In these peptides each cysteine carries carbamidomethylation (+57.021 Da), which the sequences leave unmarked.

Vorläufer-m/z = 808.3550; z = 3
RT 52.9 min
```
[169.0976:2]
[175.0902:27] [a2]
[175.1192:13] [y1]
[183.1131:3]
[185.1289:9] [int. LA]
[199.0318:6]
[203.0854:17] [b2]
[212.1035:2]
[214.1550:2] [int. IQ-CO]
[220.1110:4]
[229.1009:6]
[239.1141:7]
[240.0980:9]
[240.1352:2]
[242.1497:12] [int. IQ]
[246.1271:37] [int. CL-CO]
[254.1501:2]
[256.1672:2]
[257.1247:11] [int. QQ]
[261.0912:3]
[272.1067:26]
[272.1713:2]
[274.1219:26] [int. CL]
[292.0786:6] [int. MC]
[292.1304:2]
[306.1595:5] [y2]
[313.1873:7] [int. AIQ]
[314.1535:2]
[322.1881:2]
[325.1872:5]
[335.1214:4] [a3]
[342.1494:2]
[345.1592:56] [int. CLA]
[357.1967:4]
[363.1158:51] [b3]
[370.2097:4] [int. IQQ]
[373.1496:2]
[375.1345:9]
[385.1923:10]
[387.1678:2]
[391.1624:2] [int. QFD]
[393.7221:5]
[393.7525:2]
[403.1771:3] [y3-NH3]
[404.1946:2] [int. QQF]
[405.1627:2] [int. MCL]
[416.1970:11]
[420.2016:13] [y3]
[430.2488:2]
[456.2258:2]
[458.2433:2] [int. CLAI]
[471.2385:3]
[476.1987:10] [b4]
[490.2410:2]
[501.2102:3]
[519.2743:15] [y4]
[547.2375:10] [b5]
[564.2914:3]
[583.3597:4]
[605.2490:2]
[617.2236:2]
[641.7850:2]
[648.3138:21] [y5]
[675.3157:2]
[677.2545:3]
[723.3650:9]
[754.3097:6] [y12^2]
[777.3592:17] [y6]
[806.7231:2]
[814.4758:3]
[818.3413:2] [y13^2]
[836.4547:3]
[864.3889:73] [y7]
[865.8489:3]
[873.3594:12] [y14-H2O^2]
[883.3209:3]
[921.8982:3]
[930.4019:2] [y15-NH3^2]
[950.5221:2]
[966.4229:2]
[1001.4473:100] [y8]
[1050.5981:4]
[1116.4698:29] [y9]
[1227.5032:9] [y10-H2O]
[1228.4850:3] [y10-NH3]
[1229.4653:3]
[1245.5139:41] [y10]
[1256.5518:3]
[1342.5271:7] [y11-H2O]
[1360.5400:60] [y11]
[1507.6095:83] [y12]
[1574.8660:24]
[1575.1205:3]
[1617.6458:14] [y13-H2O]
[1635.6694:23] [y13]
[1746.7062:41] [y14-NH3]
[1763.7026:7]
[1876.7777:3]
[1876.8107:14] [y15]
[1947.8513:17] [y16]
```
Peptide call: AMCLAIQQFDEDHSEEVNMR
ID confidence: firm, 99%
Modifications: only the fixed ones
Chemical formula: C99H155N29O36S3
Calculated monoisotopic mass: 2422.0352 Da
Matched intensity: 79%
Bond coverage: 17 of 19

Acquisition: Organism: Schistosoma mansoni. Conditions of this sample: material: esophageal fragment; time: adult, 45 days after mouse infection. The protease used was trypsin.